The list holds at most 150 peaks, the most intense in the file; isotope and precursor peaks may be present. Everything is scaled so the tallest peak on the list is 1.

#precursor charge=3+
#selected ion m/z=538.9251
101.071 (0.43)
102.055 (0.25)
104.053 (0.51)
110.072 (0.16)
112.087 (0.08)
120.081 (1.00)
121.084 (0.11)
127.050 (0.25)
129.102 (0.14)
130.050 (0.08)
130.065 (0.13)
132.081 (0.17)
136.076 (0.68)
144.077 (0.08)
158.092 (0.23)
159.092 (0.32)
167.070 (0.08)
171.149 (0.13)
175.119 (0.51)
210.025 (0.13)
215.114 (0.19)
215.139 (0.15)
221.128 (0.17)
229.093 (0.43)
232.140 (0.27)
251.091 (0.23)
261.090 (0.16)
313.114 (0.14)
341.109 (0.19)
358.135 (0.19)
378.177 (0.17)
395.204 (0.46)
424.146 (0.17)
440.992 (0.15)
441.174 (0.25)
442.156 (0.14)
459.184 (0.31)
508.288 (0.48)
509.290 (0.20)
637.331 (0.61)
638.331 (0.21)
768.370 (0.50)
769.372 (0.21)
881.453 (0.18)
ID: (cam)-NGETFQLMELYGR [leaning, 70%]
Peaks accounted for: 101.071 Imm-Q | 102.055 Imm-E | 104.053 Imm-M | 112.087 Imm-R-NH3 | 120.081 Imm-F | 121.084 Imm-F iso1 | 136.076 Imm-Y | 144.077 a1+ | 158.092 y1-NH3+ | 175.119 y1+ | 215.114 y2-NH3+ | 229.093 b2+ | 232.140 y2+ | 261.090 ME internal | 341.109 b3-NH3+ | 358.135 b3+ | 378.177 y3-NH3+ | 395.204 y3+ | 441.174 b4-H2O+ | 442.156 b4-NH3+ | 459.184 b4+ | 508.288 y4+ | 509.290 y4+ iso1 | 637.331 y5+ | 638.331 y5+ iso1 | 768.370 y6+ | 769.372 y6+ iso1 | 881.453 y7+

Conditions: Organism(s): Rattus norvegicus. Sample conditions: method: nanoLC-MS/MS, data-dependent acquisition, label-free. Digestion protease: trypsin.